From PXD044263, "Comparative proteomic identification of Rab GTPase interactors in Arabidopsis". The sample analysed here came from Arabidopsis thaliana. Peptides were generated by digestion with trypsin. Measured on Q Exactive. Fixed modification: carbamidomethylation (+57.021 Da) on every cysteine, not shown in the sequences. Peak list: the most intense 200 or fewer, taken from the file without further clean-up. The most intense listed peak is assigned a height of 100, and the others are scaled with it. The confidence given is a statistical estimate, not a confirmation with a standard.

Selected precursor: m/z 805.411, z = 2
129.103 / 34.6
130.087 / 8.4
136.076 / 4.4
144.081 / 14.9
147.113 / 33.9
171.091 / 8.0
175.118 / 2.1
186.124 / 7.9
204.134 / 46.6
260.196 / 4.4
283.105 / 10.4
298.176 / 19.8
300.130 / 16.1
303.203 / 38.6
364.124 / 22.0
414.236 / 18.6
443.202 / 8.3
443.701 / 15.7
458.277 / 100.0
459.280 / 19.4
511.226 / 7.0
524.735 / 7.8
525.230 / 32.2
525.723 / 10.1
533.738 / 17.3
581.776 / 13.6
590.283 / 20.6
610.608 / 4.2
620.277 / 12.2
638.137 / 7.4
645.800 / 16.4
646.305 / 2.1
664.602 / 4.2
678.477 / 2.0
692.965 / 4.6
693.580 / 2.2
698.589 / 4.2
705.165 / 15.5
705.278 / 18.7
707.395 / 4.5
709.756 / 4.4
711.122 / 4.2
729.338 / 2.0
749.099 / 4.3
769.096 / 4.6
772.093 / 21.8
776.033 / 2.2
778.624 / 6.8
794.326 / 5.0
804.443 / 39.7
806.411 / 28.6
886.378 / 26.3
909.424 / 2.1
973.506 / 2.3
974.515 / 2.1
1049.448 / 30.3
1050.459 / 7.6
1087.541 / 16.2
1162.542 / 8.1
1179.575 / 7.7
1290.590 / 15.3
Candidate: QGNVTHHEYIQVGK - 0.99
Modified residues: none
Matched intensity: 53%
Cleavages seen: 8 of 13
Fragment matches:
147.11	y1 +K
204.13	y2 +G
303.20	y3 +V
707.40	y6 +YIQ
973.51	y8 +HE
300.13	b3 +QGN
533.74	b9²⁺
1179.58	b10 +I
590.28	b10²⁺
129.10	y1-H2O
130.09	y1-NH3
186.12	y2-H2O
414.24	y4-NH3
283.11	b3-NH3
620.28	b6-NH3
886.38	b8-NH3
443.20	b8-H2O²⁺
443.70	b8-NH3²⁺
1049.45	b9-NH3
524.74	b9-H2O²⁺
525.23	b9-NH3²⁺
1162.54	b10-NH3
581.78	b10-NH3²⁺
1290.59	b11-NH3
645.80	b11-NH3²⁺
136.08	imm Y
646.31	b11-NH3²⁺ M+1
974.52	y8 M+1
1050.46	b9-NH3 M+1